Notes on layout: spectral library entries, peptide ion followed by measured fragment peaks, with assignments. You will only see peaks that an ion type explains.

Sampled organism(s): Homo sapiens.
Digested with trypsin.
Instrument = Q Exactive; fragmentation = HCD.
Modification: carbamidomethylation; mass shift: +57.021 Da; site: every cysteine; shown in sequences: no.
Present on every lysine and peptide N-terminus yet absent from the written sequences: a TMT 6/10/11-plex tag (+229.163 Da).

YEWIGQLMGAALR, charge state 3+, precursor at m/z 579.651
mz: 136.076; abundance: 0.030; id: Imm-Y,
mz: 158.093; abundance: 0.056; id: y1-NH3,
mz: 159.092; abundance: 0.134; id: Imm-W,
mz: 175.119; abundance: 0.334; id: y1,
mz: 185.129; abundance: 0.027; id: internal AL,
mz: 186.087; abundance: 0.189; id: internal GQ,
mz: 189.069; abundance: 0.024; id: internal MG,
mz: 200.103; abundance: 0.107; id: internal GAA,
mz: 230.170; abundance: 0.261; id: intact tag,
mz: 260.106; abundance: 0.138; id: internal MGA,
mz: 271.176; abundance: 0.058; id: y2-NH3,
mz: 288.203; abundance: 0.029; id: y2,
mz: 299.171; abundance: 0.040; id: internal IGQ,
mz: 313.187; abundance: 0.039; id: internal GAAL,
mz: 331.143; abundance: 0.026; id: internal MGAA,
mz: 342.214; abundance: 0.039; id: y3-NH3,
mz: 359.240; abundance: 0.039; id: y3,
mz: 365.239; abundance: 0.118; id: a1,
mz: 393.234; abundance: 0.196; id: b1,
mz: 430.280; abundance: 0.026; id: y4,
mz: 487.299; abundance: 0.908; id: y5,
mz: 494.282; abundance: 0.141; id: a2,
mz: 522.277; abundance: 0.876; id: b2,
mz: 618.340; abundance: 0.656; id: y6,
mz: 680.360; abundance: 0.263; id: a3,
mz: 708.356; abundance: 1.000; id: b3,
mz: 731.424; abundance: 0.393; id: y7,
mz: 821.438; abundance: 0.226; id: b4,
mz: 859.480; abundance: 0.044; id: y8,
mz: 878.463; abundance: 0.172; id: b5,
mz: 899.481; abundance: 0.042; id: y9-NH3,
mz: 916.508; abundance: 0.195; id: y9,
mz: 1006.520; abundance: 0.145; id: b6,
mz: 1007.522; abundance: 0.160; id: b6 M+1
Posterior probability: 0.99

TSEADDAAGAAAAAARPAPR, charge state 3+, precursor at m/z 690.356
mz: 143.081; abundance: 0.128; id: internal AA,
mz: 175.119; abundance: 0.239; id: y1,
mz: 187.071; abundance: 0.054; id: internal AD,
mz: 200.103; abundance: 0.060; id: internal AAG,
mz: 214.118; abundance: 0.053; id: internal AAA,
mz: 230.170; abundance: 0.534; id: intact tag,
mz: 255.145; abundance: 0.122; id: y2-NH3,
mz: 271.140; abundance: 0.048; id: internal AAGA,
mz: 302.098; abundance: 0.132; id: internal ADD,
mz: 303.223; abundance: 0.051; id: a1,
mz: 331.217; abundance: 0.158; id: b1,
mz: 418.250; abundance: 0.097; id: b2,
mz: 423.233; abundance: 0.057; id: y4-NH3,
mz: 440.262; abundance: 0.439; id: y4,
mz: 519.300; abundance: 0.054; id: a3,
mz: 540.305; abundance: 0.119; id: y12(2+),
mz: 547.293; abundance: 0.300; id: b3,
mz: 575.829; abundance: 0.081; id: y13(2+),
mz: 611.344; abundance: 0.736; id: y14(2+),
mz: 618.331; abundance: 0.216; id: b4,
mz: 650.371; abundance: 0.134; id: y6-NH3,
mz: 668.858; abundance: 0.478; id: y15(2+),
mz: 684.356; abundance: 0.178; id: p-H2O(3+),
mz: 721.410; abundance: 0.253; id: y7-NH3,
mz: 726.373; abundance: 0.055; id: y16(2+),
mz: 733.356; abundance: 0.313; id: b5,
mz: 761.887; abundance: 0.140; id: y17(2+),
mz: 792.450; abundance: 0.312; id: y8-NH3,
mz: 848.384; abundance: 1.000; id: b6,
mz: 863.481; abundance: 0.263; id: y9-NH3,
mz: 869.924; abundance: 0.170; id: y19(2+),
mz: 880.511; abundance: 0.135; id: y9,
mz: 919.421; abundance: 0.351; id: b7,
mz: 934.520; abundance: 0.222; id: y10-NH3,
mz: 947.968; abundance: 0.132; id: b19(2+),
mz: 990.456; abundance: 0.151; id: b8,
mz: 1005.559; abundance: 0.116; id: y11-NH3,
mz: 1047.473; abundance: 0.191; id: b9,
mz: 1062.581; abundance: 0.150; id: y12-NH3,
mz: 1079.608; abundance: 0.051; id: y12,
mz: 1118.518; abundance: 0.090; id: b10,
mz: 1133.617; abundance: 0.137; id: y13-NH3,
mz: 1150.647; abundance: 0.103; id: y13
Posterior probability: 0.99

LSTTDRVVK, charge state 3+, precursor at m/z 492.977
mz: 217.082; abundance: 0.063; id: internal TD,
mz: 230.170; abundance: 1.000; id: intact tag,
mz: 315.259; abundance: 0.175; id: a1,
mz: 343.254; abundance: 0.217; id: b1,
mz: 357.247; abundance: 0.086; id: y4-NH3(2+),
mz: 365.760; abundance: 0.611; id: y4(2+),
mz: 376.275; abundance: 0.783; id: y1,
mz: 430.287; abundance: 0.179; id: b2,
mz: 452.258; abundance: 0.140; id: b6(2+),
mz: 475.344; abundance: 0.632; id: y2,
mz: 531.334; abundance: 0.154; id: b3,
mz: 551.325; abundance: 0.056; id: b8(2+),
mz: 567.838; abundance: 0.139; id: y8(2+),
mz: 574.415; abundance: 0.208; id: y3,
mz: 614.371; abundance: 0.064; id: b4-H2O,
mz: 632.383; abundance: 0.125; id: b4,
mz: 713.488; abundance: 0.065; id: y4-NH3,
mz: 747.408; abundance: 0.335; id: b5,
mz: 886.483; abundance: 0.208; id: b6-NH3
Posterior probability: 0.99

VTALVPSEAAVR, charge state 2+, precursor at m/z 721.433
mz: 158.092; abundance: 0.085; id: y1-NH3,
mz: 167.082; abundance: 0.038; id: internal PS-H2O,
mz: 175.119; abundance: 0.478; id: y1,
mz: 185.092; abundance: 0.078; id: internal PS,
mz: 230.170; abundance: 1.000; id: intact tag,
mz: 257.161; abundance: 0.071; id: y2-NH3,
mz: 296.124; abundance: 0.159; id: internal PSE-H2O,
mz: 301.244; abundance: 0.403; id: a1,
mz: 314.134; abundance: 0.124; id: internal PSE,
mz: 329.239; abundance: 0.429; id: b1,
mz: 385.171; abundance: 0.125; id: internal PSEA,
mz: 412.276; abundance: 0.031; id: b2-H2O,
mz: 416.262; abundance: 0.339; id: y4,
mz: 430.286; abundance: 0.228; id: b2,
mz: 456.209; abundance: 0.126; id: internal PSEAA,
mz: 473.328; abundance: 0.112; id: a3,
mz: 501.323; abundance: 0.456; id: b3,
mz: 555.277; abundance: 0.073; id: internal PSEAAV,
mz: 586.412; abundance: 0.153; id: a4,
mz: 614.407; abundance: 0.735; id: b4,
mz: 685.480; abundance: 0.071; id: a5,
mz: 712.362; abundance: 0.125; id: y7-NH3,
mz: 712.425; abundance: 0.086; id: p-H2O(2+),
mz: 713.475; abundance: 0.918; id: b5,
mz: 729.389; abundance: 0.472; id: y7,
mz: 828.460; abundance: 0.153; id: y8,
mz: 941.543; abundance: 0.176; id: y9,
mz: 1012.577; abundance: 0.248; id: y10,
mz: 1113.625; abundance: 0.715; id: y11,
mz: 1168.678; abundance: 0.075; id: b10
Posterior probability: 0.99